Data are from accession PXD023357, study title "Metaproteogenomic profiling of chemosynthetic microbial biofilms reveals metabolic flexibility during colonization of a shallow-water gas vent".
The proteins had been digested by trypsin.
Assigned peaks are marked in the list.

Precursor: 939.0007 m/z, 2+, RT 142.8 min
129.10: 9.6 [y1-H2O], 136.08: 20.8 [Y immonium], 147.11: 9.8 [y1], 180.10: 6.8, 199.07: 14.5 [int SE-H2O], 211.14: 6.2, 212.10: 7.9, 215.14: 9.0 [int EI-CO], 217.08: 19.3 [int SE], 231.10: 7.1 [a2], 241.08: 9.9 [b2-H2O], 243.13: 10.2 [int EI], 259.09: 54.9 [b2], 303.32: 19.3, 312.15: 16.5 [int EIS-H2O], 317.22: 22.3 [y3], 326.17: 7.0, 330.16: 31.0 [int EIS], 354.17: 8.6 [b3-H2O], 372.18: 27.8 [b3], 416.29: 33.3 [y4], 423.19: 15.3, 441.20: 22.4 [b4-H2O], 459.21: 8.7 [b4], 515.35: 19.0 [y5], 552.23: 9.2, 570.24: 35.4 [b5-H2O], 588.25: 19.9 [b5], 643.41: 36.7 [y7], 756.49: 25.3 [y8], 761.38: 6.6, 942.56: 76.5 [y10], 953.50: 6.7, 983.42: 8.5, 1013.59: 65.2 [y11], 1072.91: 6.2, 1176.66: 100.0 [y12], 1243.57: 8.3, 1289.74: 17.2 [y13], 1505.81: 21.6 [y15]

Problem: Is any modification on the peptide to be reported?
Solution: Negative.

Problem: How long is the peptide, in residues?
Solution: Length: 18 residues.

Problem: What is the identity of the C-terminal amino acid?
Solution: Lysine, symbol K.

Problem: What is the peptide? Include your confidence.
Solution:
1) EEISEIYAGEIGAVVGLK (firm)